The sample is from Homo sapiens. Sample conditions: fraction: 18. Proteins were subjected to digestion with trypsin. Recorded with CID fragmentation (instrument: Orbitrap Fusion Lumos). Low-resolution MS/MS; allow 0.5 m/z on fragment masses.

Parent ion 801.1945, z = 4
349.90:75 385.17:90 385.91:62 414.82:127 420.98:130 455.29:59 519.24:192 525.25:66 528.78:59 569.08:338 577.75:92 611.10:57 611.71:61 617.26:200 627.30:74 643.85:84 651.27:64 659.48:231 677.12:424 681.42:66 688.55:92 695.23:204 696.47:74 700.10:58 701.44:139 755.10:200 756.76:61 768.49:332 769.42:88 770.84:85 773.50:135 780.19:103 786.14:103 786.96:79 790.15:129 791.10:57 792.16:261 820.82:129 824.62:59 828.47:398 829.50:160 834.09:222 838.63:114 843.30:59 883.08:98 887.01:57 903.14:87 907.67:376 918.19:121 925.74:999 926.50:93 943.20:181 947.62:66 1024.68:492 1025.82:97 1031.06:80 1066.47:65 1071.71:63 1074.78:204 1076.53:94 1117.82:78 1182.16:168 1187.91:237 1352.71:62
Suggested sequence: [+229.1629]-LAAAAAAAQSVYAFSARPLAGGEPVSLGSLR
Probability: 90%
Modified residues: a TMT 6/10/11-plex tag on the N-terminus | Calculated monoisotopic mass: 3200.7509 Da | Intensity explained: 53% | Bonds covered: 13 of 30 | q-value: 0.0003 | Protein's organism: Homo sapiens | Observed mass: 3200.749 Da
Annotation: 414.82 (y8++); 420.98 (b8++); 627.30 (b5); 659.48 (b12++); 677.12 (y14++); 755.10 (y15++); 768.49 (b14++); 828.47 (y8); 829.50 (y8 13C); 834.09 (y17++); 838.63 (b16-H2O++); 883.08 (y27+++); 907.67 (y18++); 925.74 (b17++); 943.20 (y19++); 1024.68 (y20++); 1031.06 (b19++); 1071.71 (y11); 1117.82 (y22++); 1187.91 (b23++); 1352.71 (y14)